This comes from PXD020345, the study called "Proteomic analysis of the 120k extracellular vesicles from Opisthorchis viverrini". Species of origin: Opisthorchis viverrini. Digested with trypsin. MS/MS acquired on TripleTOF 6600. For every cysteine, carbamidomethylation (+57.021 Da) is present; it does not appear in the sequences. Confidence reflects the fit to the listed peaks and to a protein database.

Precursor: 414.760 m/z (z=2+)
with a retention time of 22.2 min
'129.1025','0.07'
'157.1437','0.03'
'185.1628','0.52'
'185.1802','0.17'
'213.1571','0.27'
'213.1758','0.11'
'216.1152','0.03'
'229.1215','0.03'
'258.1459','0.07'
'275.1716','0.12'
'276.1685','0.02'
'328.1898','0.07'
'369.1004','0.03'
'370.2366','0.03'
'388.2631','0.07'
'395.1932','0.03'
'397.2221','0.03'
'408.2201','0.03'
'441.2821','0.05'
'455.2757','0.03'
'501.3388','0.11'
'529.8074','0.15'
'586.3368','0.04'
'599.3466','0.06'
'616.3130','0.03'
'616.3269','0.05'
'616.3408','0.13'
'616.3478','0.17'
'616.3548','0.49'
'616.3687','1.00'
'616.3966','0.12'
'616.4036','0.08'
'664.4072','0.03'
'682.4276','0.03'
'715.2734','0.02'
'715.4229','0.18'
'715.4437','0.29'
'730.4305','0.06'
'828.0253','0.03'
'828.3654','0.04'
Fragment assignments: 616.3687 = y5 | 185.1628 = a2 | 715.4437 = y6 | 213.1571 = b2 | 275.1716 = y2 | 501.3388 = y4 | 258.1459 = y2-NH3 | 328.1898 = b3 | 388.2631 = y3 | 129.1025 = y1-H2O | 599.3466 = y5-NH3 | 441.2821 = b4 | 229.1215 = int. DL | 664.4072 = b6-H2O | 682.4276 = b6
Top candidate: LVDLIQK
Confidence: 99%
Theoretical neutral mass: 827.5117 Da; Bond coverage: 6 of 6; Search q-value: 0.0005; Neutral mass: 827.505 Da